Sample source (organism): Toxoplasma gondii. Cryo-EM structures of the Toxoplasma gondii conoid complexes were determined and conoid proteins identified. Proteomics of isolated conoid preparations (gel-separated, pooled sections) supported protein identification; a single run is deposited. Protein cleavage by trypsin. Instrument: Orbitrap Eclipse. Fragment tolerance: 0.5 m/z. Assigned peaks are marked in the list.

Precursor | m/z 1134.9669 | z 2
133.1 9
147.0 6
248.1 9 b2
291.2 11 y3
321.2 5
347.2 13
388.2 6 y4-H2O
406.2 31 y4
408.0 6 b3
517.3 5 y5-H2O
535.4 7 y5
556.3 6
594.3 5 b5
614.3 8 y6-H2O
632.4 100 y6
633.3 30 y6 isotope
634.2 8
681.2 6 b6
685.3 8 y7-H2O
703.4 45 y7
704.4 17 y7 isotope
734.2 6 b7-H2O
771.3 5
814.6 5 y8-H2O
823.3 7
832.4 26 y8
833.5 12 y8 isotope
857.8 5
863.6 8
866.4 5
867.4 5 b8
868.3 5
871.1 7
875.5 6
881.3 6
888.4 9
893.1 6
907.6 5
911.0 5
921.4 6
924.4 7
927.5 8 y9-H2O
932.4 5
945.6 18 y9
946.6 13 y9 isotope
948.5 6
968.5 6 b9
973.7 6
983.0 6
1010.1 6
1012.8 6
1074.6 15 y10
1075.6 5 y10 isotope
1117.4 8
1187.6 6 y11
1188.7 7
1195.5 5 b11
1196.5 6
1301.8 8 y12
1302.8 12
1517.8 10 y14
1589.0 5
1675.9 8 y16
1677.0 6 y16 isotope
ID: SC(cam)C(cam)GESADTNLEIEAPEN(deam)GSK (confidence 0.98)
Elemental formula: C88H141N25O41S2
Precursor mass error: +1.5 ppm
Share of listed intensity explained: 68%
Bond coverage: 16 of 20
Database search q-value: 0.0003
Protein match: IMC sub-compartment protein ISP2 (ISP2, A0A125YYN0)
Residues: 7-27
Species: Toxoplasma gondii
Precursor neutral mass: 2267.919 Da
Order not fixed by the main ion series: S1-C2, G4-E5, G19-K21